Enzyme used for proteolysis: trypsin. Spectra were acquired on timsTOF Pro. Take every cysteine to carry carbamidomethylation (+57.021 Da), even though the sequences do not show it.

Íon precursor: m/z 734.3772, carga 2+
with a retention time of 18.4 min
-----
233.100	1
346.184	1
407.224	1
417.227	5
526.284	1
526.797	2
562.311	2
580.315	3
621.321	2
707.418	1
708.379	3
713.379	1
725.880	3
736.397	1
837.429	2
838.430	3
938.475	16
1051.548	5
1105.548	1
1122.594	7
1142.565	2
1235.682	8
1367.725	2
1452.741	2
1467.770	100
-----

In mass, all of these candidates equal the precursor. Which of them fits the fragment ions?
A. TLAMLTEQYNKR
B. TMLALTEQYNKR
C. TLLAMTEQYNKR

B, TMLALTEQYNKR. Ion types: b and y; matched: 6 for A, 10 for B and 4 for C.

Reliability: high, 90%
Fragment ions:
1467.770	precursor
938.475	y7
1235.682	y10
1122.594	y9
417.227	b4
1051.548	y8
708.379	y5
580.315	y4
725.880	precursor-NH3 2+
562.311	y4-H2O
837.429	y6
346.184	b3
233.100	b2
1105.548	y9-NH3
526.284	y8 2+